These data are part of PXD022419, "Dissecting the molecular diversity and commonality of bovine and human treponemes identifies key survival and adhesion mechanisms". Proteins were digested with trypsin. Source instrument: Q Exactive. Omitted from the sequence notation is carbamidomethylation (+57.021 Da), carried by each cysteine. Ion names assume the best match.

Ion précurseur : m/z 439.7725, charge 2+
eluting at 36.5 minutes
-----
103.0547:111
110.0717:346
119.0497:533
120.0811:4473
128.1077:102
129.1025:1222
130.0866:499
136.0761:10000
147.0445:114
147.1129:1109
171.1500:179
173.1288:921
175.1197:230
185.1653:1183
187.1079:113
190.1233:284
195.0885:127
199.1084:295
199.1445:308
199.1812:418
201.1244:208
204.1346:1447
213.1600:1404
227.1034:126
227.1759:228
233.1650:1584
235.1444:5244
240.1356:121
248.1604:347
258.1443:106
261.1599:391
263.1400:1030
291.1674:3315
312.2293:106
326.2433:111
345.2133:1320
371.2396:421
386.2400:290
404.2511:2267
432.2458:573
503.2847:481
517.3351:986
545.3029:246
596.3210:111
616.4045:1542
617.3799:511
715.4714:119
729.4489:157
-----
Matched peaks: y1 at 147.11, y2 at 204.13, y3 at 291.17, y4 at 404.25, y5 at 517.34, y6 at 616.40, y7 at 715.47, b2 at 263.14, y1-H2O at 129.10, y1-NH3 at 130.09, y2-NH3 at 187.11, y4-H2O at 386.24, a2 at 235.14, int VV-CO at 171.15, int LS-CO at 173.13, int VI-CO at 185.17, int VV at 199.14, int IL-CO at 199.18, int LS at 201.12, int VI at 213.16, int IL at 227.18, int LSG-H2O at 240.14, int LSG at 258.14, int VVI at 312.23, int VIL at 326.24, Imm-Y at 136.08
Sequence: YVVILSGK (0.99)
Modified residues: none
Chemical formula: C42H71N9O11
Matched intensity: 73%
Backbone bonds with an ion: 7 of 7
Source protein: YCII-related domain-containing protein (TPE_2250, S6A902)
Precursor neutral mass: 877.530 Da